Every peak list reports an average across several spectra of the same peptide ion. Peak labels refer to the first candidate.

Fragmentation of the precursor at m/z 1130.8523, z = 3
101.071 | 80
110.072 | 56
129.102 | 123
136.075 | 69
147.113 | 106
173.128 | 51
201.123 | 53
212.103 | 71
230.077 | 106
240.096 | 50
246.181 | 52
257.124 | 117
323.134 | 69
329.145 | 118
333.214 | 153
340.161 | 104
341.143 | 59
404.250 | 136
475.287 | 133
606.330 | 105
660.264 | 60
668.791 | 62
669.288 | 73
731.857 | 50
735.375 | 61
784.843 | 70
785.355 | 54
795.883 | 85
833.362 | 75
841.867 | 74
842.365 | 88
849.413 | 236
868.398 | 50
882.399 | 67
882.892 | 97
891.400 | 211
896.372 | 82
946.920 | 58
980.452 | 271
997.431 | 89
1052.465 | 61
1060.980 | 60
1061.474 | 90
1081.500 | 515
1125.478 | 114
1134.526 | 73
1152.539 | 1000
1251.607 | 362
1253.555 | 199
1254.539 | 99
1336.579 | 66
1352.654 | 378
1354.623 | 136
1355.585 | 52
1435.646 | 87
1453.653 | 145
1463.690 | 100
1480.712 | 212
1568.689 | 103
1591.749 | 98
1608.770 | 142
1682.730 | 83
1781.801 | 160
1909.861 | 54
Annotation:
y(1) +K	147.11
y(2) +V	246.18
y(3) +S	333.21
y(4) +A	404.25
y(5) +A	475.29
y(6) +M	606.33
y(8) +N[Deamidated]Q	849.41
y(9) +M	980.45
y(10) +T	1081.50
y(11) +A	1152.54
y(12) +V	1251.61
y(13) +T	1352.65
y(14) +Q	1480.71
y(15) +Q	1608.77
b(8)	896.37
b(10) +TQ	1125.48
b(13) +QTV	1453.65
b(14) +D	1568.69
b(14)^2	784.84
b(15)^2 +N[Deamidated]	842.37
y(1)-H2O	129.10
y(11)-H2O	1134.53
y(14)-NH3	1463.69
y(14)-H2O^2	731.86
y(15)-NH3	1591.75
y(15)-H2O^2	795.88
b(12)-H2O	1336.58
b(12)-H2O^2	668.79
b(12)-NH3^2	669.29
b(13)-H2O	1435.65
b(16)-H2O^2	882.89
b(17)-H2O^2	946.92
b(19)-H2O^2	1061.47
internal TV-CO	173.13
internal TV	201.12
internal QQ	257.12
Imm-Q	101.07
Imm-H	110.07
b(14)^2 13C	785.36
Candidate: GTDELNEHTQQTVDN[Deamidated]VQQTVATMN[Deamidated]QMAASVK, highly likely
Mods: deamidation on N15 and deamidation on N24
Elemental formula: C137H224N40O56S2
Monoisotopic mass: 3389.5351 Da
Share of listed intensity explained: 72%
Bonds covered: 19 of 30
Source protein: Aerotaxis receptor (aer, P50466)

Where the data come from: The sample under study is from Escherichia coli. Ions fragmented via HCD.